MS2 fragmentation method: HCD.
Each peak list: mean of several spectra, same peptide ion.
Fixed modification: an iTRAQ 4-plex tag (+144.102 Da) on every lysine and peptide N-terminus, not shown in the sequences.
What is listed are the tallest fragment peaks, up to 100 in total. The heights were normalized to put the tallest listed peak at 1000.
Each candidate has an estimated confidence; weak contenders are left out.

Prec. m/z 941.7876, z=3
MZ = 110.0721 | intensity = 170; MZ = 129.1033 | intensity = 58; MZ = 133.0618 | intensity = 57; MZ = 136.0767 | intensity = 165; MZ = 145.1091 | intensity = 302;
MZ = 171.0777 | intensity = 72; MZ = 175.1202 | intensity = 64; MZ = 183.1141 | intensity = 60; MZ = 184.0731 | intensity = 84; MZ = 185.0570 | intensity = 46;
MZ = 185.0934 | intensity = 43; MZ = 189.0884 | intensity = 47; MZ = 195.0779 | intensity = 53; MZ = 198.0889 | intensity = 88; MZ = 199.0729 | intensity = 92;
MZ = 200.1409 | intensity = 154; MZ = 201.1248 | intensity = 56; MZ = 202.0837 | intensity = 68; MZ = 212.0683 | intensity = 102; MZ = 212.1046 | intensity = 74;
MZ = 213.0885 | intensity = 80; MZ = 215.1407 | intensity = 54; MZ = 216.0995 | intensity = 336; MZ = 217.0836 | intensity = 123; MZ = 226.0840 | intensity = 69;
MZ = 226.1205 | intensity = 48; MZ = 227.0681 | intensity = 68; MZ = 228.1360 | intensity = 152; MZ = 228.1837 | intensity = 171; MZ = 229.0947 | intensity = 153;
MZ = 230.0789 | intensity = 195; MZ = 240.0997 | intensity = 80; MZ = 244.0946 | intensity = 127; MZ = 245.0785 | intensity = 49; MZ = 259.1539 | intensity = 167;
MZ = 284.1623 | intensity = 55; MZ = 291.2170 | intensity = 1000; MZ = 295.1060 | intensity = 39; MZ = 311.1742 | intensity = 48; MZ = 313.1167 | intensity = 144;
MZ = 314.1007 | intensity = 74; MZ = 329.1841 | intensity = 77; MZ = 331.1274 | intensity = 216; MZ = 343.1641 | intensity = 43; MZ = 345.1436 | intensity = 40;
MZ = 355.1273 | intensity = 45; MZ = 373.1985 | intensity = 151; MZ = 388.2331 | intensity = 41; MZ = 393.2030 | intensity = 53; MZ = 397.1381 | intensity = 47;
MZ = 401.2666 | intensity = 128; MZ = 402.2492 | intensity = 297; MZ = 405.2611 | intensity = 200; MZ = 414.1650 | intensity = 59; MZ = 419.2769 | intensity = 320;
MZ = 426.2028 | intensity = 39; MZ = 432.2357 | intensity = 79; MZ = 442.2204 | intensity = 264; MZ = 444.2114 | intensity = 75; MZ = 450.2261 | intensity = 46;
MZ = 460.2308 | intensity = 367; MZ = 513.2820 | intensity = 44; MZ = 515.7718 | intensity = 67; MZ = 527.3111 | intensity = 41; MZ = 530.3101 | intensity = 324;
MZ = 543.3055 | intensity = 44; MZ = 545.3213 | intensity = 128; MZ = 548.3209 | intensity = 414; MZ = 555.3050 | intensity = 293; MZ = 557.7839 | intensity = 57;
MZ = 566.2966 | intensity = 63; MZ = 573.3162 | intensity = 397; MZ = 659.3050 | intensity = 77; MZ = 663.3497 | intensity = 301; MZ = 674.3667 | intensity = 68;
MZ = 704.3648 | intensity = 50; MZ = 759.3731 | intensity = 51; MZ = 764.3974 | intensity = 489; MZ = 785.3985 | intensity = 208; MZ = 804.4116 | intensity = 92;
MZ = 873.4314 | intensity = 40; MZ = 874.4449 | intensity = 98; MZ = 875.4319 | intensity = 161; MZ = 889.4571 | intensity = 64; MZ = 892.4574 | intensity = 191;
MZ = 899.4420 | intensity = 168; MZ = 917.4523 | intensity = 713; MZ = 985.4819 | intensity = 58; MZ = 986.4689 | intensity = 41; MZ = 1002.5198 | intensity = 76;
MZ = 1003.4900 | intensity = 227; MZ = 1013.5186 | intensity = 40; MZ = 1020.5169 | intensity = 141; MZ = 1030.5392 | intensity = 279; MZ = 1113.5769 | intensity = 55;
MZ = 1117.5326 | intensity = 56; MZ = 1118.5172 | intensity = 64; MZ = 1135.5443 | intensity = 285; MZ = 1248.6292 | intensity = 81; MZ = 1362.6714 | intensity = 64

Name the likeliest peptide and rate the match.
NNSLETNITNDTNLDQQTDEQK
Probability: 0.99

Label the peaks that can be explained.
| m/z | ion |
|---|---|
| 291.2170 | y1 |
| 419.2769 | y2 |
| 548.3209 | y3 |
| 663.3497 | y4 |
| 764.3974 | y5 |
| 892.4574 | y6 |
| 1020.5169 | y7 |
| 1135.5443 | y8 |
| 1248.6292 | y9 |
| 1362.6714 | y10 |
| 259.1539 | b1 |
| 373.1985 | b2 |
| 460.2308 | b3 |
| 573.3162 | b4 |
| 917.4523 | b7 |
| 1030.5392 | b8 |
| 401.2666 | y2-H2O |
| 402.2492 | y2-NH3 |
| 530.3101 | y3-H2O |
| 874.4449 | y6-H2O |
| 875.4319 | y6-NH3 |
| 1003.4900 | y7-NH3 |
| 1117.5326 | y8-H2O |
| 1118.5172 | y8-NH3 |
| 442.2204 | b3-H2O |
| 555.3050 | b4-H2O |
| 785.3985 | b6-H2O |
| 899.4420 | b7-H2O |
| 1013.5186 | b8-NH3 |
| 1113.5769 | b9-H2O |
| 432.2357 | a3 |
| 545.3213 | a4 |
| 889.4571 | a7 |
| 183.1141 | int. SL-H2O |
| 184.0731 | int. NS-H2O |
| 189.0884 | int. DT-CO |
| 198.0889 | int. TN-H2O |
| 199.0729 | int. DT-H2O |
| 200.1409 | int. NI-CO |
| 201.1248 | int. SL |
| 202.0837 | int. NS |
| 215.1407 | int. IT |
| 216.0995 | int. TN |
| 217.0836 | int. DT |
| 227.0681 | int. DE-H2O |
| 228.1360 | int. NI |
| 230.0789 | int. ND |
| 244.0946 | int. DQ |
| 245.0785 | int. DE |
| 311.1742 | int. TNI-H2O |
| 313.1167 | int. TND-H2O |
| 329.1841 | int. TNI |
| 331.1274 | int. TND |
| 343.1641 | int. NLD |
| 345.1436 | int. ETN |
| 444.2114 | int. NSLE |
| 145.1091 | cleaved tag |

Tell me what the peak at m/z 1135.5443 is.
The peak at m/z 1135.5443 is assigned to y8, which represents the last 8 residues (DQQTDEQK), charge 1+.